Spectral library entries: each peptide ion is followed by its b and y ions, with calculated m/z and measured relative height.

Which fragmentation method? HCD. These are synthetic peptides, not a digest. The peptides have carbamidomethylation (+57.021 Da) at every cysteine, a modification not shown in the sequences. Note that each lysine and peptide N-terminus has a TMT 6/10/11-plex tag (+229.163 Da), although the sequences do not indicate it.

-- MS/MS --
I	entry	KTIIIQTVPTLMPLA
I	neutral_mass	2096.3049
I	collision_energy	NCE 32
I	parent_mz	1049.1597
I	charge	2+
Ion m/z,norm. int.,annotation
203.139,0.07,y(2)
300.192,0.54,y(3)
431.232,0.13,y(4)
587.428,0.05,b(1)
628.921,0.90,b(7)++
678.455,1.00,b(8)++
688.476,0.03,b(2)
726.981,0.02,b(9)++
742.417,0.08,y(7)
777.505,0.23,b(10)++
801.560,0.09,b(3)
834.047,0.07,b(11)++
899.567,0.02,b(12)++
914.644,0.15,b(4)
1027.728,0.15,b(5)
1155.786,0.13,b(6)
1256.834,0.20,b(7)
1355.903,0.28,b(8)
1554.003,0.02,b(10)
1667.087,0.03,b(11)
1798.128,0.03,b(12)

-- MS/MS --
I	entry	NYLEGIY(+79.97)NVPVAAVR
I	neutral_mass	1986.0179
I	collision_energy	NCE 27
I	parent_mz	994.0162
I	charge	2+
Ion m/z,norm. int.,annotation
175.119,0.37,y(1)
274.187,0.11,y(2)
344.213,0.31,b(1)
345.224,0.17,y(3)
416.262,0.31,y(4)
507.276,0.38,b(2)
612.383,0.71,y(6)
620.361,0.55,b(3)
711.451,0.10,y(7)
749.403,1.00,b(4)
806.425,0.11,b(5)
825.494,0.05,y(8)
919.509,0.25,b(6)
1068.524,0.19,y(9)
1162.538,0.04,b(7)
1181.608,0.08,y(10)
1238.629,0.62,y(11)
1276.581,0.09,b(8)
1367.672,0.15,y(12)
1375.650,0.48,b(9)
1480.756,0.17,y(13)
1571.771,0.10,b(11)
1643.819,0.13,y(14)
1812.913,0.11,b(14)

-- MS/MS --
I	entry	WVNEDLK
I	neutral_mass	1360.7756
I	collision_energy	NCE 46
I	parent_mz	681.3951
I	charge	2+
Ion m/z,norm. int.,annotation
376.276,0.45,y(1)
416.250,1.00,b(1)
489.360,0.45,y(2)
515.318,0.23,b(2)
604.387,0.09,y(3)
629.361,0.16,b(3)
733.429,0.07,y(4)
758.403,0.07,b(4)
847.472,0.07,y(5)
873.430,0.23,b(5)
946.541,0.06,y(6)

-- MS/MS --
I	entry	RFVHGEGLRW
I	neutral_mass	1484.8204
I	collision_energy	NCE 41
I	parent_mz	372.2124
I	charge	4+
Ion m/z,norm. int.,annotation
193.639,1.00,b(1)++
205.097,0.03,y(1)
257.161,0.15,b(4)+++
267.173,0.56,b(2)++
316.708,0.29,b(3)++
361.198,0.27,y(2)
385.237,0.13,b(4)++
386.271,0.31,b(1)
413.748,0.10,b(5)++
474.282,0.21,y(3)
478.269,0.05,b(6)++
531.304,0.60,y(4)
533.340,0.15,b(2)
632.408,0.15,b(3)
660.346,0.05,y(5)
717.368,0.07,y(6)

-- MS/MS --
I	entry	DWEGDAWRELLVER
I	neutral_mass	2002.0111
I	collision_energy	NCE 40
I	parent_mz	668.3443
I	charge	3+
Ion m/z,norm. int.,annotation
175.119,1.00,y(1)
304.162,0.06,y(2)
345.197,0.24,b(1)
403.230,0.10,y(3)
516.314,0.14,y(4)
531.276,0.10,b(2)
550.814,0.05,y(8)++
586.333,0.51,y(9)++
623.296,0.04,b(8)++
629.398,0.19,y(5)
660.319,0.11,b(3)
672.357,0.11,y(11)++
687.817,0.16,b(9)++
717.341,0.06,b(4)
736.878,0.04,y(12)++
744.359,0.16,b(10)++
758.441,0.24,y(6)
800.901,0.17,b(11)++
829.918,0.18,y(13)++
832.367,0.56,b(5)
903.405,0.18,b(6)
914.957,0.07,b(13)++

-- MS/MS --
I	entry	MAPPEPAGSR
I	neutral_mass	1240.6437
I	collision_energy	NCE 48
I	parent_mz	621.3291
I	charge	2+
Ion m/z,norm. int.,annotation
175.119,0.37,y(1)
244.135,0.03,y(5)++
262.151,0.05,y(2)
319.172,0.07,y(3)
361.211,1.00,b(1)
390.210,0.04,y(4)
432.248,0.92,b(2)
487.262,0.85,y(5)
529.301,0.08,b(3)
616.305,0.03,y(6)
713.358,0.14,y(7)
755.396,0.14,b(5)
810.410,0.20,y(8)
881.448,0.06,y(9)

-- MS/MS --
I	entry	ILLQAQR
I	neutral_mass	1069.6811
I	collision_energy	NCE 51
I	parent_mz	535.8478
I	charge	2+
Ion m/z,norm. int.,annotation
175.119,0.57,y(1)
303.178,0.07,y(2)
343.254,0.81,b(1)
374.215,0.08,y(3)
456.338,1.00,b(2)
502.273,0.05,y(4)
569.422,0.37,b(3)
615.357,0.06,y(5)
697.481,0.11,b(4)
728.441,0.07,y(6)

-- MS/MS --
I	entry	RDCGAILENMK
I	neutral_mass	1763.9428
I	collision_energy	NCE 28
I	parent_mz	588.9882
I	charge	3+
Ion m/z,norm. int.,annotation
251.153,0.23,b(2)++
254.162,0.02,y(2)++
311.183,0.03,y(3)++
331.168,0.05,b(3)++
359.679,0.05,b(4)++
376.276,0.55,y(1)
395.197,0.25,b(5)++
432.247,0.02,y(5)++
451.739,0.67,b(6)++
507.316,0.29,y(2)
508.281,0.75,b(7)++
524.307,0.07,y(7)++
572.803,1.00,b(8)++
621.359,0.69,y(3)
629.824,0.54,b(9)++
695.344,0.15,b(10)++
750.402,0.47,y(4)
789.388,0.11,b(5)
863.486,0.25,y(5)
902.472,0.15,b(6)
976.570,0.04,y(6)
1015.556,0.04,b(7)
1264.659,0.03,y(9)